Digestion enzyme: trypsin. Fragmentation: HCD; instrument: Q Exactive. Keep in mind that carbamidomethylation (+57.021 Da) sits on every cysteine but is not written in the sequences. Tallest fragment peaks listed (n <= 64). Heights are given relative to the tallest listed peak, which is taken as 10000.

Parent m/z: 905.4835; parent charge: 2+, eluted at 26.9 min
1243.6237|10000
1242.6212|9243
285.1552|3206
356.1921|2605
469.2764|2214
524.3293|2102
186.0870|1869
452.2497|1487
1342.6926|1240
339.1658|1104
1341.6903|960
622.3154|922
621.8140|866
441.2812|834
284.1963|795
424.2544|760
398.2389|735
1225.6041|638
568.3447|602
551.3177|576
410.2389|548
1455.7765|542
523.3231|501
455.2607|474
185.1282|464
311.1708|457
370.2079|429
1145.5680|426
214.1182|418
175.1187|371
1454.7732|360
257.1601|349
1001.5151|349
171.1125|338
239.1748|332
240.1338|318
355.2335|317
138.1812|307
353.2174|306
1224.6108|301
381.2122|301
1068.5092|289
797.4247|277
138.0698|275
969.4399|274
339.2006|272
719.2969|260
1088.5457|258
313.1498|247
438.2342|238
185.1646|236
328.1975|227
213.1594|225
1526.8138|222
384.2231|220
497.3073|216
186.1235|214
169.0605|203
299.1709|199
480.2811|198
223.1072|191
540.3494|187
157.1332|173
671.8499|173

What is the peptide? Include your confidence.
1. ANVALVPGSGFGTDIHVR, 98%

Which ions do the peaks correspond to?
175.12 y1; 524.33 y4; 797.42 y7; 1001.52 y9; 1088.55 y10; 1145.57 y11; 1242.62 y12; 621.81 y12^2+; 1341.69 y13; 1454.77 y14; 186.09 b2; 285.16 b3; 356.19 b4; 469.28 b5; 568.34 b6; 1224.61 y12-18; 1225.60 y12-17; 169.06 b2-17; 339.17 b4-17; 452.25 b5-17; 551.32 b6-17; 257.16 a3; 328.20 a4; 441.28 a5; 540.35 a6; 157.13 internal AL-28; 171.11 internal VA; 185.13 internal AL; 185.16 internal LV-28; 186.12 internal NV-28; 213.16 internal LV; 214.12 internal NV; 284.20 internal VAL; 398.24 internal NVAL; 622.32 y12^2+ iso1; 1243.62 y12 iso1; 1342.69 y13 iso1; 1455.78 y14 iso1

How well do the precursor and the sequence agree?
Theoretical m/z 905.4839; mass error -0.5 ppm.

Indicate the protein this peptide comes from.
Aminotransferase (Cthe_0755, A3DDG1, Acetivibrio thermocellus), residues 355 to 372.

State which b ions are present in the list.
b2, b3, b4, b5 and b6.

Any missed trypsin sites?
The peptide contains none.